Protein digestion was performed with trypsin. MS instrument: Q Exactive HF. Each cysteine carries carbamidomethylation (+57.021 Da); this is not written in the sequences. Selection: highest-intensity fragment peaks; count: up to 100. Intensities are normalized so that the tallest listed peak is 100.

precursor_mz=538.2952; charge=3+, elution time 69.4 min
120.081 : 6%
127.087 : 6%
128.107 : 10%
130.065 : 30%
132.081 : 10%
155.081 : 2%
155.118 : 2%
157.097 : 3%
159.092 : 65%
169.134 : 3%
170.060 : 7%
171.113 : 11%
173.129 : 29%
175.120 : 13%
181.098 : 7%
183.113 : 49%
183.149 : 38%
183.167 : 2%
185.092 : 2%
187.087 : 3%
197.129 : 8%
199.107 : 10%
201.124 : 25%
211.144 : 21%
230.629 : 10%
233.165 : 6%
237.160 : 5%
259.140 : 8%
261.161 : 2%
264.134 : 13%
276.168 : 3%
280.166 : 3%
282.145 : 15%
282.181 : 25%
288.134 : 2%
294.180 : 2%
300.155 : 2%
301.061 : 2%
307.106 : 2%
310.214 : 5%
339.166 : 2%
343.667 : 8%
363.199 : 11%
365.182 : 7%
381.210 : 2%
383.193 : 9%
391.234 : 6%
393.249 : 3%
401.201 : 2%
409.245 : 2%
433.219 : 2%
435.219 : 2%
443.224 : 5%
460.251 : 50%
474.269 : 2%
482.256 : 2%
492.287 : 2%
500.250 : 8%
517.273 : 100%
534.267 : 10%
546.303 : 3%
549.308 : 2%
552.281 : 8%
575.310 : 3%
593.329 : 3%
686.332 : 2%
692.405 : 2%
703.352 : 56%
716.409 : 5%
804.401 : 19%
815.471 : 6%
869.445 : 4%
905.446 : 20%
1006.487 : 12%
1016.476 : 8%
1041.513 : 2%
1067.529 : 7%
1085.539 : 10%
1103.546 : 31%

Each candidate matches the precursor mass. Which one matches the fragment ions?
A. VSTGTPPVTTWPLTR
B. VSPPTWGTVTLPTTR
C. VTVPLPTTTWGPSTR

Best fit: C
The matched b and y ions number 2 for A, 6 for B and 14 for C.

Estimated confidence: secure, 99%
Explained peaks:
517.273 y5
159.092 imm. W
703.352 y6
460.251 y4
183.113 b2-H2O
183.149 internal PL-CO
1103.546 y10
173.129 a2
282.181 b3-H2O
201.124 b2
211.144 internal PL
905.446 y8
804.401 y7
282.145 internal PTT-H2O
175.120 y1
1006.487 y9
171.113 internal PT-CO
363.199 y3
230.629 y4++
199.107 internal PT
1085.539 y10-H2O
500.250 y5-NH3
343.667 y6-NH3++
259.140 y5++
552.281 y10++
197.129 internal VP
181.098 internal PT-H2O
127.087 internal GP-CO
443.224 y4-NH3
310.214 internal VPL
169.134 internal VP-CO
276.168 y2
157.097 internal PS-CO
401.201 internal PTTT
185.092 internal PS
686.332 y6-NH3
288.134 internal TW
300.155 internal PTT
409.245 internal PLPT
155.081 internal GP
Probable co-eluting peptide: FLVGILGSNR, charge 2, m/z 538.32; its peaks: b2 261.161, y4 433.219, y5 546.303, y7 716.409, y8 815.471